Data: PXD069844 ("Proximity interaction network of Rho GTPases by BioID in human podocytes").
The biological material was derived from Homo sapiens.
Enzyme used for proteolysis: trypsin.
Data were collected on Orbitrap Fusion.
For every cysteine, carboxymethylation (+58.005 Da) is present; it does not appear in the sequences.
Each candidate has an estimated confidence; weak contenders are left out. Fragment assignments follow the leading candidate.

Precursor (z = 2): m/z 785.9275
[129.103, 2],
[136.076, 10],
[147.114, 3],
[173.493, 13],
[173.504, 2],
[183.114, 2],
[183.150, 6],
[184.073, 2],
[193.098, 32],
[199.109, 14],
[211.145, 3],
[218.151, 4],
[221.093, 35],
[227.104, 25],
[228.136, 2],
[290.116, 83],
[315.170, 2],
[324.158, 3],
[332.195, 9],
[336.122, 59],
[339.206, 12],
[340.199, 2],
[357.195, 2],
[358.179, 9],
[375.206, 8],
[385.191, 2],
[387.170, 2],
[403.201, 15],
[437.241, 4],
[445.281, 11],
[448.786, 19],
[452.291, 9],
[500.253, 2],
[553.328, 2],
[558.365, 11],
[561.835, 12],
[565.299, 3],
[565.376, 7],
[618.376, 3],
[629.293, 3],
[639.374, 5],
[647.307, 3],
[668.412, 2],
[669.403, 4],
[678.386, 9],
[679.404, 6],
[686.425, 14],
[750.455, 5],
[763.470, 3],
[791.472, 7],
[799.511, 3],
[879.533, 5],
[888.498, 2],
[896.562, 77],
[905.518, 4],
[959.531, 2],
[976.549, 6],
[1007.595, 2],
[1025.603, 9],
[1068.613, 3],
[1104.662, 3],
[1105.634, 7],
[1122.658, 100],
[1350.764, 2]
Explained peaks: y1 +K (147.11) | y2 +A (218.15) | y3 +N (332.20) | y4 +L (445.28) | y5 +L (558.37) | y6 +Q (686.43) | y7 +I (799.51) | y8 +P (896.56) | y8²⁺ (448.79) | y9 +E (1025.60) | y10 +P (1122.66) | y10²⁺ (561.84) | y11²⁺ +L (618.38) | y12 +S(+27.99) (1350.76) | b2 +GY (221.09) | b3 +S(+27.99) (336.12) | y1-H2O (129.10) | y3-NH3 (315.17) | y6-NH3 (669.40) | y8-NH3 (879.53) | y9-H2O (1007.60) | y10-NH3 (1105.63) | a2 (193.10) | internal-LP-CO (183.15) | internal-PE-CO (199.11) | internal-LP (211.15) | internal-PE (227.10) | internal-LN (228.14) | internal-PEP (324.16) | internal-PIQ (339.21) | internal-LPEP (437.24) | internal-PIQL (452.29) | internal-PEPIQ (565.30) | internal-PIQLL (565.38) | internal-PEPIQL (678.39) | immonium Y (136.08)
Best candidate: GYS(+27.99)LPEPIQLLNAK (confidence 80%) / (+27.99)-GYSLPEPIQLLNAK (confidence 10%)